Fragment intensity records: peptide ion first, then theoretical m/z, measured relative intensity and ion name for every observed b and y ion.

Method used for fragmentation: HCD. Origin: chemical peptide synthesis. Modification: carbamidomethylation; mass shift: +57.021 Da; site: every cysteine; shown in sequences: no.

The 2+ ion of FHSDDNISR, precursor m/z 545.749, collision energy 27
175.1190 3 y1
262.1510 2 y2
285.1346 67 b2
372.1666 5 b3
472.2150 62 y8++
487.1936 1 b4
489.2780 6 y4
602.2205 2 b5
604.3049 5 y5
719.3318 11 y6
806.3639 100 y7
829.3475 2 b7
943.4228 1 y8

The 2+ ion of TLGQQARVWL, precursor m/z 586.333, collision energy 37
132.1019 6 y1
215.1390 18 b2
272.1605 2 b3
318.1812 4 y2
573.3508 8 y4
644.3879 19 y5
755.4158 13 b7
772.4464 28 y6
854.4843 6 b8
900.5050 8 y7
957.5265 100 y8
1070.6106 3 y9

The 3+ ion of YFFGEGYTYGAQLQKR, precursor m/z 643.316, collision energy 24
311.1390 15 b2
458.2074 2 b3
532.7960 1 y9++
614.3276 2 y10++
707.3597 5 y12++
735.8704 33 y13++
800.4737 3 y7
809.4046 100 y14++
882.9388 14 y15++
963.5370 2 y8
1064.5847 2 y9